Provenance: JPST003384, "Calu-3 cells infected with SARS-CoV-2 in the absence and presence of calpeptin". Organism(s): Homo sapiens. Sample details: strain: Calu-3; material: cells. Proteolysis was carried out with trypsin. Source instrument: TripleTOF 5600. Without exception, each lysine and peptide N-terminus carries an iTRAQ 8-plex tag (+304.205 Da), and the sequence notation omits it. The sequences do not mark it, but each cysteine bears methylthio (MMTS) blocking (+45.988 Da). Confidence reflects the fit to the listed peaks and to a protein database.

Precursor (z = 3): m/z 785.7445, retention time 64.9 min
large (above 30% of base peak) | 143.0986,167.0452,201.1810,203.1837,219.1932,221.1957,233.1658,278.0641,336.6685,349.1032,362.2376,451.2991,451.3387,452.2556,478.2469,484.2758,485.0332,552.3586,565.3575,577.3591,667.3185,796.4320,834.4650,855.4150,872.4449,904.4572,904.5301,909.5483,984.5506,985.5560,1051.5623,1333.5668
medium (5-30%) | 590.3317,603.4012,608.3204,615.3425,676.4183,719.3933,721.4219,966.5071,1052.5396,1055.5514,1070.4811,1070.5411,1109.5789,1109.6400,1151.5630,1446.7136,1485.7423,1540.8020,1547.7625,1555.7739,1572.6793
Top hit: M(ox)YGISLCQAILDETK
Probability: 0.90
Other contenders: none
PTMs: oxidation on M1
Theoretical neutral mass: 2354.2145 Da
Precursor error: -1.2 ppm
Cleavages seen: 5 of 14
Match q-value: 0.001
Precursor neutral mass: 2354.212 Da
Order not fixed by the main ion series: Y2-S5, L6-I10, D12-E13, T14-K15
Fragment ions: {"552.3586": "y2", "796.4320": "y4", "452.2556": "b1", "872.4449": "b5", "1446.7136": "b10"}